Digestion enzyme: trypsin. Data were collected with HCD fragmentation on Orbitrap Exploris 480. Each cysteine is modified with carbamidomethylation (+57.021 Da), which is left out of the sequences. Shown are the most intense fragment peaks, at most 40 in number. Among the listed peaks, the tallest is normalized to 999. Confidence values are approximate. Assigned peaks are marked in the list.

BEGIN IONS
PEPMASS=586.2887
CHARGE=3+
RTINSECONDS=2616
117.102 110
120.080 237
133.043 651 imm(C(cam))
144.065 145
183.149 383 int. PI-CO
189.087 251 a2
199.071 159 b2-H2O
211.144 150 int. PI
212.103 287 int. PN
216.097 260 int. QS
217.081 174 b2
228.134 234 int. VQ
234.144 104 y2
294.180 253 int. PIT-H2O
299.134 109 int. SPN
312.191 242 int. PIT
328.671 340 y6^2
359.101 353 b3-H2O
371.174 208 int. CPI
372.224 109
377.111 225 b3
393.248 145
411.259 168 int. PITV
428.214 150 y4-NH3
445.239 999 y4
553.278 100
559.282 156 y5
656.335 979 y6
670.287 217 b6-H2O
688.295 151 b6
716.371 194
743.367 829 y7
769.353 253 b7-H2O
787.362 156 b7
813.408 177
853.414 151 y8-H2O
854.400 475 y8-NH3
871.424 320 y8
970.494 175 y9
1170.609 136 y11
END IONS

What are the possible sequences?
DTCPITVVQSPNPNSK (very strong)

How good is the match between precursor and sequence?
-1.1 ppm, based on a calculated m/z of 586.2893.

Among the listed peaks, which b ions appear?
b2, b3, b6 and b7.